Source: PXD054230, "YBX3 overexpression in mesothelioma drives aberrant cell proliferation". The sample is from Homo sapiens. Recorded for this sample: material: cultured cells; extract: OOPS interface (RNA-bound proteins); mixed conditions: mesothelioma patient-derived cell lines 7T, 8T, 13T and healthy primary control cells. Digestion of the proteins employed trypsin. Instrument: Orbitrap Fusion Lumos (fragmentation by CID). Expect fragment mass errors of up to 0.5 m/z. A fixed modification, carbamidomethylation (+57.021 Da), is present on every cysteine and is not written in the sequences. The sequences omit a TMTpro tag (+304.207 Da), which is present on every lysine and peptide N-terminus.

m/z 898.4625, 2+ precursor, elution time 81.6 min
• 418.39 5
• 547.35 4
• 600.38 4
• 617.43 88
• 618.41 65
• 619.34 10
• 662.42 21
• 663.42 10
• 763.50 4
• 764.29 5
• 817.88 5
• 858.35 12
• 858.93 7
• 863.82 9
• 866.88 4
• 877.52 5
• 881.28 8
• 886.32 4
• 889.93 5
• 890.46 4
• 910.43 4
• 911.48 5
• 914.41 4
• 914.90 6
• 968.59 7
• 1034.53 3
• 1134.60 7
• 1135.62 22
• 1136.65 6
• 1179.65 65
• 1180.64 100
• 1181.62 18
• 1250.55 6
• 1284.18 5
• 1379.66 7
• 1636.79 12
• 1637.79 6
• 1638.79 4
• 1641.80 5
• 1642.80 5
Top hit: LEDTFGPDPTMIR
How sure: 99%
Mods: only the fixed ones
Mass error: -2.4 ppm
Share of listed intensity explained: 37%
Cleavages seen: 6 of 12
Source protein: CCN family member 2 (CCN2, P29279)
Residues: 184-196
Taxon: Homo sapiens
Order taken from the database: G6-D8, P9-R13
Fragment annotation: 617.43: y5, 886.32: y8, 1134.60: y10, 418.39: b1, 547.35: b2, 662.42: b3, 763.50: b4, 910.43: b5, 1179.65: b8, 600.38: y5-NH3, 663.42: b3 isotope